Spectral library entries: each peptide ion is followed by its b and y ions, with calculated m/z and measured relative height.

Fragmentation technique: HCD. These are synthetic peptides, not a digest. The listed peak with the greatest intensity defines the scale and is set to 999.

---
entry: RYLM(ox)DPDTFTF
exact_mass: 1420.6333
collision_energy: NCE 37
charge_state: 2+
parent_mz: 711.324
mz: [166.086, 267.134, 320.172, 348.163, 433.256, 504.726, 580.291, 695.318, 907.398, 1008.445, 1155.514]
height: [563, 538, 51, 38, 128, 90, 192, 999, 474, 243, 51]
label: ["y1", "y2", "b2", "b5^2+", "b3", "b8^2+", "b4", "b5", "b7", "b8", "b9"]

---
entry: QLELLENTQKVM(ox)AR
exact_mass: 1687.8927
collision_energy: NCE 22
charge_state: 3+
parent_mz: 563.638
mz: [242.150, 310.681, 371.193, 393.191, 425.234, 482.256, 492.260, 546.777, 603.319, 620.355, 659.861, 724.382, 780.924]
height: [134, 24, 37, 24, 37, 219, 37, 999, 914, 24, 402, 426, 49]
label: ["b2", "y5^2+", "b3", "y3", "y7^2+", "y8^2+", "y4", "y9^2+", "y10^2+", "y5", "y11^2+", "y12^2+", "y13^2+"]

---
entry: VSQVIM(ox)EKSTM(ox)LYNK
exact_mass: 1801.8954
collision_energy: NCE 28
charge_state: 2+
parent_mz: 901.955
mz: [147.113, 261.156, 315.166, 414.235, 424.219, 527.319, 537.303, 695.341, 744.875, 785.386, 803.397, 808.905, 852.421, 872.418, 1000.513, 1129.556, 1276.591, 1389.675, 1542.754]
height: [133, 866, 799, 999, 400, 200, 200, 200, 466, 133, 133, 200, 466, 400, 466, 466, 599, 533, 133]
label: ["y1", "y2", "b3", "b4", "y3", "b5", "y4", "y11^2+", "y12^2+", "y6", "b7", "y13^2+", "y14^2+", "y7", "y8", "y9", "y10", "y11", "b13"]

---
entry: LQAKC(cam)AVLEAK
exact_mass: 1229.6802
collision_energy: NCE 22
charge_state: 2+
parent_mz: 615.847
mz: [147.113, 218.150, 242.150, 313.187, 347.193, 460.277, 495.276, 507.276, 542.795, 559.305, 601.313, 630.382, 771.418, 790.413, 884.502, 918.508, 989.545, 1013.545, 1084.582]
height: [190, 699, 699, 290, 100, 160, 380, 140, 100, 390, 90, 120, 170, 519, 130, 300, 999, 639, 200]
label: ["y1", "y2", "b2", "b3", "y3", "y4", "y9^2+", "b9^2+", "b10^2+", "y10^2+", "b5", "y6", "b7", "y7", "b8", "y8", "y9", "b9", "b10"]

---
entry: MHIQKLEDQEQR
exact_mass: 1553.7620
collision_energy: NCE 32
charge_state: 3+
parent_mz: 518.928
mz: [175.119, 269.107, 303.178, 376.218, 382.191, 432.220, 440.739, 459.220, 498.253, 510.249, 523.267, 560.279, 562.282, 587.297, 638.344, 643.839, 675.306, 712.368, 751.428, 804.348, 917.432, 1045.527, 1173.586]
height: [100, 999, 280, 40, 220, 150, 40, 10, 50, 100, 270, 350, 20, 130, 40, 410, 360, 240, 10, 400, 280, 190, 60]
label: ["y1", "b2", "y2", "b6^2+", "b3", "y3", "b7^2+", "y7^2+", "b8^2+", "b4", "y8^2+", "y4", "b9^2+", "y9^2+", "b5", "y10^2+", "y5", "y11^2+", "b6", "y6", "y7", "y8", "y9"]

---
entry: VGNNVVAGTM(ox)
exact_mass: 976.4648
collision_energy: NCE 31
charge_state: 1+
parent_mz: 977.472
mz: [166.053, 267.101, 324.122, 385.183, 395.159, 484.251, 494.228, 583.320, 654.357]
height: [150, 180, 220, 719, 470, 999, 470, 430, 280]
label: ["y1", "y2", "y3", "b4", "y4", "b5", "y5", "b6", "b7"]

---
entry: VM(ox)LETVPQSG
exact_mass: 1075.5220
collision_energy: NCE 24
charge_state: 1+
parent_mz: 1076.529
mz: [247.111, 360.195, 388.183, 487.251, 489.238, 588.299, 590.285, 689.354, 830.425, 914.465, 1001.497]
height: [40, 40, 999, 90, 110, 50, 160, 879, 20, 20, 30]
label: ["b2", "b3", "y4", "y5", "b4", "y6", "b5", "b6", "y8", "b8", "b9"]

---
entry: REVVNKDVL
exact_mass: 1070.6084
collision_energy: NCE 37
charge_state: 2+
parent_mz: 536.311
mz: [132.102, 231.170, 286.151, 363.716, 385.219, 421.230, 470.764, 474.292, 484.288, 598.331, 726.426, 841.453]
height: [20, 60, 40, 40, 150, 999, 170, 10, 340, 380, 170, 310]
label: ["y1", "y2", "b2", "b6^2+", "b3", "b7^2+", "b8^2+", "y4", "b4", "b5", "b6", "b7"]

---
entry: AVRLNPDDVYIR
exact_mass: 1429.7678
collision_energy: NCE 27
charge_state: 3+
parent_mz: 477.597
mz: [171.113, 175.119, 226.137, 275.671, 277.674, 288.203, 326.200, 327.214, 383.714, 439.224, 440.298, 441.227, 451.266, 490.762, 550.335, 554.341, 630.838, 665.362, 680.373, 766.421, 780.389, 877.441, 881.448, 980.516]
height: [40, 110, 30, 20, 50, 160, 50, 60, 60, 330, 70, 90, 869, 10, 280, 999, 90, 619, 20, 50, 120, 60, 240, 20]
label: ["b2", "y1", "y3^2+", "y4^2+", "b5^2+", "y2", "b6^2+", "b3", "b7^2+", "y7^2+", "b4", "b8^2+", "y3", "b9^2+", "y4", "b5", "y10^2+", "y5", "y11^2+", "b7", "y6", "y7", "b8", "b9"]

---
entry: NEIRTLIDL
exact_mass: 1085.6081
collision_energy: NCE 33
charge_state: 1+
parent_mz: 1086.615
mz: [244.093, 247.129, 357.177, 513.278, 614.326, 727.410, 730.446, 840.494, 843.530, 955.521]
height: [160, 20, 100, 170, 40, 40, 130, 120, 619, 999]
label: ["b2", "y2", "b3", "b4", "b5", "b6", "y6", "b7", "y7", "b8"]

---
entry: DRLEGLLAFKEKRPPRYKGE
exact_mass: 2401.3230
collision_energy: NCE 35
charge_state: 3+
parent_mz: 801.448
mz: [148.060, 205.082, 272.135, 333.177, 423.727, 496.240, 514.262, 565.825, 571.283, 630.346, 636.851, 684.367, 694.394, 700.898, 778.949, 797.452, 803.447, 846.447, 859.989, 868.489, 916.531, 945.041, 1009.563, 1015.557, 1066.105, 1143.652, 1272.695]
height: [153, 47, 188, 59, 47, 59, 188, 999, 59, 117, 71, 188, 71, 71, 223, 176, 129, 870, 176, 270, 71, 423, 282, 153, 212, 106, 106]
label: ["y1", "y2", "b2", "y3", "y7^2+", "y4", "b4", "y9^2+", "b5", "y10^2+", "b11^2+", "b6", "y11^2+", "b12^2+", "b13^2+", "b7", "y13^2+", "y7", "y14^2+", "b8", "y15^2+", "y16^2+", "y17^2+", "b9", "y18^2+", "b10", "b11"]

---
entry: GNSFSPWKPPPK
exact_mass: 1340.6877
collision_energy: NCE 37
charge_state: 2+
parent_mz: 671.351
mz: [147.113, 172.072, 244.166, 259.104, 341.218, 425.253, 438.271, 468.769, 566.366, 752.445, 849.498, 936.530]
height: [40, 160, 210, 140, 410, 90, 999, 20, 70, 30, 110, 50]
label: ["y1", "b2", "y2", "b3", "y3", "y7^2+", "y4", "y8^2+", "y5", "y6", "y7", "y8"]

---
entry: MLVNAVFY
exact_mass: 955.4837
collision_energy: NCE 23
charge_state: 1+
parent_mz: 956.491
mz: [245.132, 329.150, 344.200, 428.218, 458.243, 529.280, 613.298, 628.349, 712.366, 775.417]
height: [50, 40, 60, 20, 80, 989, 50, 999, 60, 340]
label: ["b2", "y2", "b3", "y3", "b4", "b5", "y5", "b6", "y6", "b7"]

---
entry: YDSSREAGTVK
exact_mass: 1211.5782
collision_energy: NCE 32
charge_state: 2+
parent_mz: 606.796
mz: [147.113, 246.181, 279.098, 405.175, 424.235, 467.751, 475.287, 484.209, 525.265, 738.305, 809.342, 866.364, 934.495, 967.412, 1049.522, 1066.480]
height: [689, 200, 130, 20, 20, 999, 40, 40, 40, 40, 40, 140, 90, 519, 100, 430]
label: ["y1", "y2", "b2", "b7^2+", "y8^2+", "y9^2+", "y5", "b9^2+", "y10^2+", "b6", "b7", "b8", "y9", "b9", "y10", "b10"]